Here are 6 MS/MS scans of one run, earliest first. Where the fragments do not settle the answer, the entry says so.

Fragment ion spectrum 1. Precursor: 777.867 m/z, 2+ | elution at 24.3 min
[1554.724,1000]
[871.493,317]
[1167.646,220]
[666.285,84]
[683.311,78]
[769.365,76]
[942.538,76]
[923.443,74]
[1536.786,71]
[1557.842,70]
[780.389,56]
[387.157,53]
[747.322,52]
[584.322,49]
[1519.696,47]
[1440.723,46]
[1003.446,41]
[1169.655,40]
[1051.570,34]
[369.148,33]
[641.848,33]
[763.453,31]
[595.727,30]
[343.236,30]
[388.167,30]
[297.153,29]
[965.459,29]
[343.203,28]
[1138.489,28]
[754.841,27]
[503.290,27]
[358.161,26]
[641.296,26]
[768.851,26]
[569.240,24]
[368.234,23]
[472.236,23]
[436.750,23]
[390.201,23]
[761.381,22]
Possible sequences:
1. DTATDKDYLDIER 0.55
Peak labels:
[1554.724,1000] "precursor"
[871.493,317] "none"
[1167.646,220] "none"
[666.285,84] "none"
[683.311,78] "none"
[769.365,76] "precursor-NH3++"
[942.538,76] "none"
[923.443,74] "y7"
[1536.786,71] "none"
[1557.842,70] "none"
[780.389,56] "none"
[387.157,53] "none"
[747.322,52] "b7"
[584.322,49] "none"
[1519.696,47] "none"
[1440.723,46] "none"
[1003.446,41] "none"
[1169.655,40] "none"
[1051.570,34] "none"
[369.148,33] "none"
[641.848,33] "none"
[763.453,31] "none"
[595.727,30] "none"
[343.236,30] "none"
[388.167,30] "none"
[297.153,29] "none"
[965.459,29] "none"
[343.203,28] "none"
[1138.489,28] "b10"
[754.841,27] "none"
[503.290,27] "none"
[358.161,26] "none"
[641.296,26] "none"
[768.851,26] "precursor-H2O++"
[569.240,24] "none"
[368.234,23] "none"
[472.236,23] "none"
[436.750,23] "none"
[390.201,23] "none"
[761.381,22] "none"

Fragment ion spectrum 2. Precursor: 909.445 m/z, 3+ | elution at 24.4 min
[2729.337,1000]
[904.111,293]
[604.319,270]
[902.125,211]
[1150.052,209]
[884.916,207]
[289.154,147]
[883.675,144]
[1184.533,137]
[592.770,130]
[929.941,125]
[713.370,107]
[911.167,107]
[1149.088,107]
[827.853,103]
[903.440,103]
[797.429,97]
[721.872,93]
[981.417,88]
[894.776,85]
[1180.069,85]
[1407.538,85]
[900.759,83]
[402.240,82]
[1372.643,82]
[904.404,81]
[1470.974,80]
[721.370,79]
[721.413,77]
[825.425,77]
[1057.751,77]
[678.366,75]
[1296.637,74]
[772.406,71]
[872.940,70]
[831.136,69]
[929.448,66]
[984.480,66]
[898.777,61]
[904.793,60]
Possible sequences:
1. NTTIPTKHSQVFSTAEDNQSAVTIH 0.85
Molecular formula: C116H184N34O42 | Species: Escherichia coli | Peptide ends: one end was not made by the enzyme | Order not fixed by the main ion series: N1-V11, A15-E16, N18-H25
Peak labels:
[2729.337,1000] "none"
[904.111,293] "none"
[604.319,270] "b11++"
[902.125,211] "none"
[1150.052,209] "none"
[884.916,207] "none"
[289.154,147] "a3"
[883.675,144] "none"
[1184.533,137] "y11"
[592.770,130] "y11++"
[929.941,125] "none"
[713.370,107] "none"
[911.167,107] "none"
[1149.088,107] "none"
[827.853,103] "none"
[903.440,103] "precursor-H2O+++"
[797.429,97] "none"
[721.872,93] "b13++ M+1"
[981.417,88] "none"
[894.776,85] "none"
[1180.069,85] "none"
[1407.538,85] "none"
[900.759,83] "none"
[402.240,82] "none"
[1372.643,82] "y13"
[904.404,81] "none"
[1470.974,80] "none"
[721.370,79] "b13++"
[721.413,77] "none"
[825.425,77] "none"
[1057.751,77] "none"
[678.366,75] "none"
[1296.637,74] "none"
[772.406,71] "none"
[872.940,70] "none"
[831.136,69] "none"
[929.448,66] "b17++"
[984.480,66] "y9"
[898.777,61] "none"
[904.793,60] "none"

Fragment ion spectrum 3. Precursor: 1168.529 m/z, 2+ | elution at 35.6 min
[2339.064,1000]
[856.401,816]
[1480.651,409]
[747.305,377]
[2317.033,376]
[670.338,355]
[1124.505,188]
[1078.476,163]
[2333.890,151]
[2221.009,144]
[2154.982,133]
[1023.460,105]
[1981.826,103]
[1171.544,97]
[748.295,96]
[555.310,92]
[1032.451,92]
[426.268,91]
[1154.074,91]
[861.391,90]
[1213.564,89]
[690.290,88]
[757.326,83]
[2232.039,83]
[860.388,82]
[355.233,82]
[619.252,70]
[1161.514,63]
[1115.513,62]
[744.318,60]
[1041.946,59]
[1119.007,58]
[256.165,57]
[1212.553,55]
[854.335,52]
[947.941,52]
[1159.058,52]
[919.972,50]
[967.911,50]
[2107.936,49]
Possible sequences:
1. IAAVAEDGEPC(cam)VTYIGADGAGHY 0.99
Molecular formula: C101H150N26O36S | Species: Escherichia coli | Peptide ends: one end was not made by the enzyme | Order not fixed by the main ion series: I1-A3, G8-E9, P10-V12, D18-H22
Peak labels:
[2339.064,1000] "none"
[856.401,816] "b9"
[1480.651,409] "y14"
[747.305,377] "y8"
[2317.033,376] "none"
[670.338,355] "b7"
[1124.505,188] "y11"
[1078.476,163] "none"
[2333.890,151] "none"
[2221.009,144] "none"
[2154.982,133] "b22"
[1023.460,105] "y10"
[1981.826,103] "y19"
[1171.544,97] "none"
[748.295,96] "none"
[555.310,92] "b6"
[1032.451,92] "none"
[426.268,91] "b5"
[1154.074,91] "none"
[861.391,90] "y9 M+1"
[1213.564,89] "none"
[690.290,88] "y7"
[757.326,83] "none"
[2232.039,83] "none"
[860.388,82] "y9"
[355.233,82] "b4"
[619.252,70] "y6"
[1161.514,63] "none"
[1115.513,62] "none"
[744.318,60] "none"
[1041.946,59] "none"
[1119.007,58] "none"
[256.165,57] "b3"
[1212.553,55] "b12"
[854.335,52] "none"
[947.941,52] "none"
[1159.058,52] "none"
[919.972,50] "none"
[967.911,50] "none"
[2107.936,49] "none"

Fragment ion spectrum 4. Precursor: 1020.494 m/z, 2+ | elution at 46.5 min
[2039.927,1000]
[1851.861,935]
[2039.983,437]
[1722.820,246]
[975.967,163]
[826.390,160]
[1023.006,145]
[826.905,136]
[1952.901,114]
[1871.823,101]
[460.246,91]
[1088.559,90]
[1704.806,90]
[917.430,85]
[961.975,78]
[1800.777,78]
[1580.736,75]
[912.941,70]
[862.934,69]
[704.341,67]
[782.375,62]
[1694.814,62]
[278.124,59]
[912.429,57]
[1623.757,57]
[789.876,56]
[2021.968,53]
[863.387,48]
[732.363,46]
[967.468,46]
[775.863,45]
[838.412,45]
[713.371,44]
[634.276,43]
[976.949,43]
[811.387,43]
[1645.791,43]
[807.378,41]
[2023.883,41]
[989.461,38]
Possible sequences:
1. FEVGEGIEKVETDFAAEVA 0.90
Molecular formula: C91H138N20O33 | Species: Escherichia coli | Peptide ends: one end was not made by the enzyme | Order not fixed by the main ion series: F1-I7, E8-V10, E11-F14
Peak labels:
[2039.927,1000] "none"
[1851.861,935] "b17"
[2039.983,437] "precursor"
[1722.820,246] "b16"
[975.967,163] "b18++"
[826.390,160] "b15++"
[1023.006,145] "none"
[826.905,136] "none"
[1952.901,114] "none"
[1871.823,101] "none"
[460.246,91] "y5"
[1088.559,90] "b10"
[1704.806,90] "b16-H2O"
[917.430,85] "b17-H2O++"
[961.975,78] "none"
[1800.777,78] "none"
[1580.736,75] "b14"
[912.941,70] "none"
[862.934,69] "none"
[704.341,67] "none"
[782.375,62] "b14-NH3++"
[1694.814,62] "a16"
[278.124,59] "none"
[912.429,57] "none"
[1623.757,57] "none"
[789.876,56] "none"
[2021.968,53] "none"
[863.387,48] "none"
[732.363,46] "b7"
[967.468,46] "b18-NH3++"
[775.863,45] "none"
[838.412,45] "none"
[713.371,44] "none"
[634.276,43] "none"
[976.949,43] "none"
[811.387,43] "none"
[1645.791,43] "none"
[807.378,41] "none"
[2023.883,41] "none"
[989.461,38] "none"

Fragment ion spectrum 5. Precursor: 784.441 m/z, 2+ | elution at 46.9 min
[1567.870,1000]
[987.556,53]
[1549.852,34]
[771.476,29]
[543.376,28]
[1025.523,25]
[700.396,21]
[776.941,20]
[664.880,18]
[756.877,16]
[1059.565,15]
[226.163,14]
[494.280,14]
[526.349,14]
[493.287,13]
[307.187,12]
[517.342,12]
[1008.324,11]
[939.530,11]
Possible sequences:
1. PAALIDSEIDVLRR 0.90
Molecular formula: C68H118N20O22 | Species: Escherichia coli | Peptide ends: one end was not made by the enzyme | Order not fixed by the main ion series: P1-A2, L4-D6, S7-E8, I9-D10, V11-R14
Peak labels:
[1567.870,1000] "precursor"
[987.556,53] "y8"
[1549.852,34] "none"
[771.476,29] "y6"
[543.376,28] "y4"
[1025.523,25] "b10"
[700.396,21] "y12++"
[776.941,20] "none"
[664.880,18] "y11++"
[756.877,16] "none"
[1059.565,15] "none"
[226.163,14] "none"
[494.280,14] "y8++"
[526.349,14] "y4-NH3"
[493.287,13] "none"
[307.187,12] "none"
[517.342,12] "none"
[1008.324,11] "none"
[939.530,11] "none"

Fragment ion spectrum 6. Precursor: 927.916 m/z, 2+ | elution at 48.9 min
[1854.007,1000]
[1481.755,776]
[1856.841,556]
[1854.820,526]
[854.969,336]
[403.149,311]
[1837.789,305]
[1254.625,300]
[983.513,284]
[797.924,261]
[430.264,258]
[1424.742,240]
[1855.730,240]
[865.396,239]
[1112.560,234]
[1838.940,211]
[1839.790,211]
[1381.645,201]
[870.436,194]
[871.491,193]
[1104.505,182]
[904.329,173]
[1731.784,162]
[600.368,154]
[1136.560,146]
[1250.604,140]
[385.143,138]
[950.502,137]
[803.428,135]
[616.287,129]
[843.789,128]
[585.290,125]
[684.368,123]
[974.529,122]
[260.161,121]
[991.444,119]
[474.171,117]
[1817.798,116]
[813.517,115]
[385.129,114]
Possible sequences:
1. ADSEAMNDAFWDELLK 0.90
Molecular formula: C81H119N19O29S | Species: Escherichia coli | Peptide ends: one end was not made by the enzyme | Order not fixed by the main ion series: A1-E4, D8-A9, W11-K16
Peak labels:
[1854.007,1000] "none"
[1481.755,776] "none"
[1856.841,556] "none"
[1854.820,526] "precursor"
[854.969,336] "none"
[403.149,311] "b4"
[1837.789,305] "none"
[1254.625,300] "none"
[983.513,284] "none"
[797.924,261] "none"
[430.264,258] "none"
[1424.742,240] "none"
[1855.730,240] "none"
[865.396,239] "none"
[1112.560,234] "none"
[1838.940,211] "none"
[1839.790,211] "none"
[1381.645,201] "y11"
[870.436,194] "none"
[871.491,193] "none"
[1104.505,182] "none"
[904.329,173] "none"
[1731.784,162] "none"
[600.368,154] "none"
[1136.560,146] "y9"
[1250.604,140] "y10"
[385.143,138] "none"
[950.502,137] "y7"
[803.428,135] "y6"
[616.287,129] "none"
[843.789,128] "none"
[585.290,125] "none"
[684.368,123] "none"
[974.529,122] "none"
[260.161,121] "none"
[991.444,119] "none"
[474.171,117] "none"
[1817.798,116] "none"
[813.517,115] "none"
[385.129,114] "none"

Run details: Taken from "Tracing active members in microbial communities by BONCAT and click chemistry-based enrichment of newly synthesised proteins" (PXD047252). Species listed for the study: Saccharomyces cerevisiae and Escherichia coli str. K-12 substr. W3110. The study develops a workflow to enrich newly synthesised proteins labelled by BONCAT (azidohomoalanine) using click chemistry and streptavidin affinity capture for metaproteomics. It was tested on a mixture of AHA-labelled E. coli shifted from glucose to lactose and unlabelled yeast. It was then applied to a laboratory biogas reactor community shifted from glucose to ethanol. Sample details: extract: newly synthesised protein eluate (amino acid-blocked streptavidin beads). Protein digestion was performed with trypsin. Spectra were acquired on Bruker Daltonics timsTOF series.